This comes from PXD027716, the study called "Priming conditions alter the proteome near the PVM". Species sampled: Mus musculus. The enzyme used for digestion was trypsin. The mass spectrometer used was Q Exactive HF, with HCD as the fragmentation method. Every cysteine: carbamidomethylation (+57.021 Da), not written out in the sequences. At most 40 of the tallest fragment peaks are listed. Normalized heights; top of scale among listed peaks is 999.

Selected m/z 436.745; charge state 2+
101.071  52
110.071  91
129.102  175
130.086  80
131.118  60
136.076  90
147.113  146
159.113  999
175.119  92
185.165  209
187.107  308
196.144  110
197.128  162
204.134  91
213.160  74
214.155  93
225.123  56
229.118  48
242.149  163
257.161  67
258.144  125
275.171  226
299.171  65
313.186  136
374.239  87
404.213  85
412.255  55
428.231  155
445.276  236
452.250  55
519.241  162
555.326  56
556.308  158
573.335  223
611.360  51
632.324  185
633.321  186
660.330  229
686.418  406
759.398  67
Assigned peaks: 175.12 is y1 +R, 660.33 is y5, 759.40 is y6 +V, 213.16 is b2 +IV, 185.17 is a2, 428.23 is precursor-NH3++
Suggested sequence: IVEEINR
Certainty: probable, 90%
PTMs: none | Explained intensity: 14% | Bond coverage: 3 of 6 | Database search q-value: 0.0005
Apparently also in the isolation window: SVLQAVQK (2+), giving 147.11 is y1, 187.11 is b2, 275.17 is y2, 374.24 is y3, 445.28 is y4, 573.34 is y5, 686.42 is y6